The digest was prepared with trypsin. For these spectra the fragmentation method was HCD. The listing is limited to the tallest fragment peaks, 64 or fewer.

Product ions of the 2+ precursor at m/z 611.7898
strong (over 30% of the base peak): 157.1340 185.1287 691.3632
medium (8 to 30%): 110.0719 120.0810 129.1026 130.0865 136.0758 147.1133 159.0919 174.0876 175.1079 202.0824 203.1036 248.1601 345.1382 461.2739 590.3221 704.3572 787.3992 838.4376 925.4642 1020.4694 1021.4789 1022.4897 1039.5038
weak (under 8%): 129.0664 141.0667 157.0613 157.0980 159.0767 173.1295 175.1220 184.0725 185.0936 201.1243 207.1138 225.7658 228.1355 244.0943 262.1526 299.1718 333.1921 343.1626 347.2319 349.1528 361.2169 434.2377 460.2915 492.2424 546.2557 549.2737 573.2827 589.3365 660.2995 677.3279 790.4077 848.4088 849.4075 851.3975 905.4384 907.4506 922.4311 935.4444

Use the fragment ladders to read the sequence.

The neutral mass is 1221.565 Da for the 2+ precursor at m/z 611.7898.

Reading the y ions from the C-terminus, with water plus a proton (19.018) as the start:
y1 147.1133: +128.0955 = K
y2 333.1921: +186.0788 = W
y3 434.2377: +101.0456 = T
y4 549.2737: +115.0360 = D
y5 677.3279: +128.0542 = Q
y6 790.4077: +113.0798 = L/I
y7 905.4384: +115.0307 = D
y8 1020.4694: +115.0310 = D
Step from the last y ion to MH+: 202.10 = maybe T + T

What the steps support is [202.10 Da]DDLQDTWK; they leave the rest open. Read L as L or I.

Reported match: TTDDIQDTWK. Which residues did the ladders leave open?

202.10: TT, 202.095 by calculation
Whole peptide: calculated 1221.551 Da, measured 1221.565.

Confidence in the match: 0.90
Fragment matches: 147.1133 (y1+) | 333.1921 (y2+) | 434.2377 (y3+) | 549.2737 (y4+) | 677.3279 (y5+) | 790.4077 (y6+) | 905.4384 (y7+) | 1020.4694 (y8+) | 203.1036 (b2+) | 129.1026 (y1-H2O+) | 130.0865 (y1-NH3+) | 660.2995 (y5-NH3+) | 185.0936 (b2-H2O+) | 175.1079 (a2+) | 159.0919 (Imm-W) | 1021.4789 (y8+ 13C)